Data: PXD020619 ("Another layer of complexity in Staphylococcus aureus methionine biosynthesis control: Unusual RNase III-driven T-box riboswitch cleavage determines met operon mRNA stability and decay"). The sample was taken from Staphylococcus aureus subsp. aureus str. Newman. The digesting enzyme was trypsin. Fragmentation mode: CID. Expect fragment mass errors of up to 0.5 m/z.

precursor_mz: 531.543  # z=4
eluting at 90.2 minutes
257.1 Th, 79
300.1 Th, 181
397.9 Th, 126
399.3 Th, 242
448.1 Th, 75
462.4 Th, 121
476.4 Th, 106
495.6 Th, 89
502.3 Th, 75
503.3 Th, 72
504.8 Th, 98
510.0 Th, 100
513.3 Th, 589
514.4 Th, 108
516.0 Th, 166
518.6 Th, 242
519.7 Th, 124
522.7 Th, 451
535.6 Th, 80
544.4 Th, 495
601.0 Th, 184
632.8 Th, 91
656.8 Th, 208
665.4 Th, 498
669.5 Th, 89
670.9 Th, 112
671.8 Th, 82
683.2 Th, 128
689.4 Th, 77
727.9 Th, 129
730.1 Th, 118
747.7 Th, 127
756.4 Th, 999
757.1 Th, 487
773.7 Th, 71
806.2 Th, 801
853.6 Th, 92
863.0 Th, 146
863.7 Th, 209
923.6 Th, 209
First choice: ILHLTSEEIPHAIGVNVDR(+10), probability 99%
PTMs: a heavy SILAC label on R19; Formula: C87[13C]6H153N23[15N]4O29; Theoretical neutral mass: 2122.1410 Da; Matched intensity: 67%; Bond coverage: 12 of 18; Neutral mass: 2122.143 Da; Residues the ladder does not order: I1-T5, P10-H11, D18-R19
Peak identities: 300.1 [y2], 399.3 [y3], 513.3 [y4], 257.1 [y4++], 669.5 [y6], 853.6 [y8], 544.4 [y10++], 601.0 [y11++], 730.1 [y13++], 773.7 [y14++], 397.9 [b7++], 923.6 [b8], 462.4 [b8++], 448.1 [b12+++], 727.9 [b13++], 756.4 [b14++], 504.8 [b14+++], 806.2 [b15++], 863.0 [b16++], 535.6 [y10-H2O++], 747.7 [b14-H2O++], 665.4 [b6 or y12++], 514.4 [y4 iso1]